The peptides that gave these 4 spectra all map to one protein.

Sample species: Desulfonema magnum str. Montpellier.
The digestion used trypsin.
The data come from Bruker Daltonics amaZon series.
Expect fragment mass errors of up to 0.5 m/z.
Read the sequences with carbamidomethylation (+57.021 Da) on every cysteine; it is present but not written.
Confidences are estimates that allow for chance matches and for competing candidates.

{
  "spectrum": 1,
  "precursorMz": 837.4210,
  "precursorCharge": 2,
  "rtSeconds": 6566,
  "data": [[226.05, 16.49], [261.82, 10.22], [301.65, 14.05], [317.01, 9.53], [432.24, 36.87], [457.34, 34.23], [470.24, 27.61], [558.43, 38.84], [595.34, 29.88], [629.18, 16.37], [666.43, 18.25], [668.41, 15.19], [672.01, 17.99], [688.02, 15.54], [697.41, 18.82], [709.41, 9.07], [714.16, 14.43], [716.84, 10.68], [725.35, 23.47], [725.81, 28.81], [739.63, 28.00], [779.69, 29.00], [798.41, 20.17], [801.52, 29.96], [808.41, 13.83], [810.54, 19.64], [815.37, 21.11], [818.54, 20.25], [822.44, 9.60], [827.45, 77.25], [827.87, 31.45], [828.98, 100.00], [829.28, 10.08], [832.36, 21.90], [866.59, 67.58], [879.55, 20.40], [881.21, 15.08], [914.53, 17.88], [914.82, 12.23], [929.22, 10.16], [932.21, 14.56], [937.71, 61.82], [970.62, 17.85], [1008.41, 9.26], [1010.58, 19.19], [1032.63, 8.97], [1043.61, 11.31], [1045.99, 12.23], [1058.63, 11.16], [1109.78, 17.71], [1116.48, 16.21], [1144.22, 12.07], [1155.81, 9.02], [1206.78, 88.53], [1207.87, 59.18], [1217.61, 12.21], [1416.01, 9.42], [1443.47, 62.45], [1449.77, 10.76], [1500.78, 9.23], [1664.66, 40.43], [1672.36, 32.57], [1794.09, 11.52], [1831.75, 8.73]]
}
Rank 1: DDALITMLNETPGKR
Confidence in the match: 0.95
Matched peaks: y_4 (457.34); y_5 (558.43); b_6 (629.18); y_7 (801.52); y_8 (914.53); b_9-NH3 (970.62); b_10 (1116.48); b_11 (1217.61); y_13 (1443.47)

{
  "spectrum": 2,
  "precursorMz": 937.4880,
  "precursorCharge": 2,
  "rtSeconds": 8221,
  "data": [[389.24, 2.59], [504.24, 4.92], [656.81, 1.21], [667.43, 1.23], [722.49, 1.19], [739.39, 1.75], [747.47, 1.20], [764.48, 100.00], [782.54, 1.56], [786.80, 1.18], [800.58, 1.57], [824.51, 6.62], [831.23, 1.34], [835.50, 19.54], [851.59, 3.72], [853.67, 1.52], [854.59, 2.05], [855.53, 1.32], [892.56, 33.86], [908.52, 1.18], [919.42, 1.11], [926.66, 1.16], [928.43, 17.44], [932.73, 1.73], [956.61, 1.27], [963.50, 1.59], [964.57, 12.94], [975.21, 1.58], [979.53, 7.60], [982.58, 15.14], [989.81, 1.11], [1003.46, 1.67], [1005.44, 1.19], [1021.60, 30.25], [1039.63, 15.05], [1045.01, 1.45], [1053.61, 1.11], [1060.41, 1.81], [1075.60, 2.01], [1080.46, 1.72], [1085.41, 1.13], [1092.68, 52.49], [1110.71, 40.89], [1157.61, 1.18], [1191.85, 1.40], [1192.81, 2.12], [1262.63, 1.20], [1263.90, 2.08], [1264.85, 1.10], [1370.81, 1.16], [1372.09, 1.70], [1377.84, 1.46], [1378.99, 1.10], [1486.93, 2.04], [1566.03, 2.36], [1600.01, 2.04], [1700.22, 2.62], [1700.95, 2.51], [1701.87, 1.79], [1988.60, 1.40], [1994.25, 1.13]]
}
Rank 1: IISIANAVAEGAPYDLTR
Confidence in the match: 0.99
Matched peaks: y_3 (389.24); y_4 (504.24); y_5 (667.43); y_6 (764.48); y_16++ (824.51); y_7 (835.50); y_8 (892.56); precursor-H2O++ (928.43); b_10-H2O (964.57); b_10 (982.58); y_9 (1021.60); b_11 (1039.63); y_10-NH3 (1075.60); y_10 (1092.68); b_12 (1110.71); b_14 (1370.81)

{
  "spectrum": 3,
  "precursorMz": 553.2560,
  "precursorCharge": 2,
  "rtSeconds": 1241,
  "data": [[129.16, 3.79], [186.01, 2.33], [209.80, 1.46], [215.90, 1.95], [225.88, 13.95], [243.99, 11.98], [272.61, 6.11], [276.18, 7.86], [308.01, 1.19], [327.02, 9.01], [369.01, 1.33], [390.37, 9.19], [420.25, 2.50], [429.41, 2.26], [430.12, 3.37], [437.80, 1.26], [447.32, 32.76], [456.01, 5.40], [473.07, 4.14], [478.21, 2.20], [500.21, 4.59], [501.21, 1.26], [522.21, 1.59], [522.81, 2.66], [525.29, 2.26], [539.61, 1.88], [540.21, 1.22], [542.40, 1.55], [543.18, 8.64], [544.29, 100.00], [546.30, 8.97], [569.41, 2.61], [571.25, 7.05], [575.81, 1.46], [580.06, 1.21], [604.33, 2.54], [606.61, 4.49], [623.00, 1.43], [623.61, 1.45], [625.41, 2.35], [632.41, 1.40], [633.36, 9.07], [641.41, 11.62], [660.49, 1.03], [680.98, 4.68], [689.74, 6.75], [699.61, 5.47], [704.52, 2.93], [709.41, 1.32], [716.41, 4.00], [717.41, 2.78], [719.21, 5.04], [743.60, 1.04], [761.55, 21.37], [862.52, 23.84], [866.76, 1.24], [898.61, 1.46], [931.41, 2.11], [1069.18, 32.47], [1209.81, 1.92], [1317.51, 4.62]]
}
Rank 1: NETGASVGNTR
Confidence in the match: 0.99
Matched peaks: b_2-H2O (225.88); b_2 (243.99); y_2 (276.18); b_3-H2O (327.02); y_3 (390.37); y_4-H2O (429.41); y_4-NH3 (430.12); y_4 (447.32); b_5 (473.07); b_6-NH3 (543.18); precursor-H2O++ (544.29); y_5 (546.30); y_6 (633.36); b_7-H2O (641.41); y_7 (704.52); b_8 (716.41); y_8 (761.55); y_9 (862.52); b_10 (931.41)

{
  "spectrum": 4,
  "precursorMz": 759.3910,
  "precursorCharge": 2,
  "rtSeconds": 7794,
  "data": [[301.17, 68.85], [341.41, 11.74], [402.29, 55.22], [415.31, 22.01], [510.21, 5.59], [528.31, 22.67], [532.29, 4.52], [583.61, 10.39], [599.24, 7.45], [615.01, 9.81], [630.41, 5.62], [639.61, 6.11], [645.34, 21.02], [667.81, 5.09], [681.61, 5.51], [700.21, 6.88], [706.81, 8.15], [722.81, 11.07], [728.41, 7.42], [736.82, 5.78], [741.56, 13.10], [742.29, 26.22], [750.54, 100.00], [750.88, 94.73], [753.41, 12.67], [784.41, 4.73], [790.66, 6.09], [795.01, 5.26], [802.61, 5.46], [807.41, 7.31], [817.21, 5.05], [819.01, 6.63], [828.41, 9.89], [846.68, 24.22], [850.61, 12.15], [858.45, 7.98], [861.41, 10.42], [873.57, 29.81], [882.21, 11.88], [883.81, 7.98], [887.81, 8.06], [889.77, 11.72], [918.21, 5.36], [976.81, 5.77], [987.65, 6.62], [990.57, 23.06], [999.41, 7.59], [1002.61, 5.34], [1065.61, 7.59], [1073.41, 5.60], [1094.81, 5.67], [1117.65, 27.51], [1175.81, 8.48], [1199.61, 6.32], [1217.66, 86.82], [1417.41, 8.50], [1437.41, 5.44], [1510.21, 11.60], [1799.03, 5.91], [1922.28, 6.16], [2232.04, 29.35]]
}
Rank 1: DDALITMLNETPGK
Confidence in the match: 0.99
Matched peaks: y_3 (301.17); y_4 (402.29); b_4 (415.31); b_5-H2O (510.21); b_5 (528.31); y_6 (645.34); y_7-NH3 (741.56); b_7-H2O (742.29); precursor-H2O++ (750.54); b_8 (873.57); y_8 (889.77); b_9 (987.65); y_9 (990.57); b_11 (1217.66)

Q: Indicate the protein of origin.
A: Formylmethanofuran dehydrogenase subunit E domain-containing protein (dnm_057640, A0A975BQA2).

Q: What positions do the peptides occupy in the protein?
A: NETGASVGNTR (98-108), IISIANAVAEGAPYDLTR (193-210), DDALITMLNETPGK (256-269), DDALITMLNETPGKR (256-270).

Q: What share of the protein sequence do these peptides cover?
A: They account for 44 of the protein's 398 residues (11%).